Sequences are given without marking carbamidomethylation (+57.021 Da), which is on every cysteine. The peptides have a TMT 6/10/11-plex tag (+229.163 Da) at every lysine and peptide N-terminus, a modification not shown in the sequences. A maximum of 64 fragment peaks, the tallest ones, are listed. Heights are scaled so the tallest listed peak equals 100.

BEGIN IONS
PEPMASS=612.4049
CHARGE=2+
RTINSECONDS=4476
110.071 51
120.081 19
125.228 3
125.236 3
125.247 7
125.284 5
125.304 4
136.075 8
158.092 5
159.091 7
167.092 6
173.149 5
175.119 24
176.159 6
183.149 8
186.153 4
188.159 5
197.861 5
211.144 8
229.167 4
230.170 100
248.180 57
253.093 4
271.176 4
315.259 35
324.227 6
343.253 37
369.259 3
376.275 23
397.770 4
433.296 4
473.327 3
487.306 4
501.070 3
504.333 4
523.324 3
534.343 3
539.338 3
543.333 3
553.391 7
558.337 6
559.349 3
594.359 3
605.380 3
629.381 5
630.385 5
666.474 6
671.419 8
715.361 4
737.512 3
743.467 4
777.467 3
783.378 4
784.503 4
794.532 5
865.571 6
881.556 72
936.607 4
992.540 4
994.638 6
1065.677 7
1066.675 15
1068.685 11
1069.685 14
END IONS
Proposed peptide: LPLLAGAALR
Match probability: 0.99
Next best: none found
Formula: C54[13C]4H103N14[15N]O13
Monoisotopic mass: 1222.7964 Da
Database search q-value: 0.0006
Species: Gadus morhua
Measured neutral mass: 1222.795 Da
Labelled peaks: [(158.092, "y1-NH3"), (175.119, "y1"), (230.170, "whole tag"), (271.176, "y2-NH3"), (315.259, "a1"), (324.227, "int PLL"), (343.253, "b1"), (523.324, "int PLLAGA"), (553.391, "b3"), (558.337, "y6"), (666.474, "b4"), (671.419, "y7"), (737.512, "b5"), (784.503, "y8"), (794.532, "b6"), (865.571, "b7"), (881.556, "y9"), (936.607, "b8")]

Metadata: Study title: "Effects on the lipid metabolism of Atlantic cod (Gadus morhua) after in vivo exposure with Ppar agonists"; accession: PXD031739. Organism of origin: Gadus morhua. Experimental condition: material: liver. The proteins had been digested by trypsin. Setup: Q Exactive, HCD.